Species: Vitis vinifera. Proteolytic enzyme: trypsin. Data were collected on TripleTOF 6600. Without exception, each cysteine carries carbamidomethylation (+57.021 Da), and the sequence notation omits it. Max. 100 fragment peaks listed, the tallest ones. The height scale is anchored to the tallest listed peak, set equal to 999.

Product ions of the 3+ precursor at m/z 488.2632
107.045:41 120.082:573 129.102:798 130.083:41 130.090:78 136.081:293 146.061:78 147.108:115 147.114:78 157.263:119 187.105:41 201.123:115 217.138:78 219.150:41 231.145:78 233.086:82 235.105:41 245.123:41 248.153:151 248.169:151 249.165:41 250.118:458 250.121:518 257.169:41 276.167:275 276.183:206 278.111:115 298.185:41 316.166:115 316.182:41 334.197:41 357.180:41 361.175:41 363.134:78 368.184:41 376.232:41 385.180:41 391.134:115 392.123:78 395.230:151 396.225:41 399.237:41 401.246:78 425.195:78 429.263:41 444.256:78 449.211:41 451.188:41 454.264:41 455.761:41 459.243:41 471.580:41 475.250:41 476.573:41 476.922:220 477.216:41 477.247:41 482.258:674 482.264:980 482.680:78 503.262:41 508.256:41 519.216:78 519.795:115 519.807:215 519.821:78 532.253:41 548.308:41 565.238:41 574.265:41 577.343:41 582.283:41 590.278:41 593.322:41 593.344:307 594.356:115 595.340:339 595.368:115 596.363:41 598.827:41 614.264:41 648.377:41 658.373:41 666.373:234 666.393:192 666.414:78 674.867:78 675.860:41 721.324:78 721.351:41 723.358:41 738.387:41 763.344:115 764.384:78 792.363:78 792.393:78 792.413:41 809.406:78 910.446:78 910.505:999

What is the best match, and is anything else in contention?
NYFKPFALSFTK
Estimated confidence: 99%

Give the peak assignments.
[(120.082, "immonium F"), (129.102, "y1-H2O"), (130.083, "y1-NH3"), (147.114, "y1"), (201.123, "int LS"), (235.105, "int SF"), (248.153, "y2"), (250.118, "a2"), (278.111, "b2"), (298.185, "y5++"), (316.166, "int PFA"), (395.230, "y3"), (425.195, "b3"), (444.256, "int KPFA"), (455.761, "y8++"), (482.258, "parent-H2O+++"), (482.264, "y4"), (519.807, "y9++"), (577.343, "y5-H2O"), (593.344, "y10++"), (595.340, "y5"), (648.377, "y6-H2O"), (666.373, "y6"), (674.867, "y11++"), (910.505, "y8")]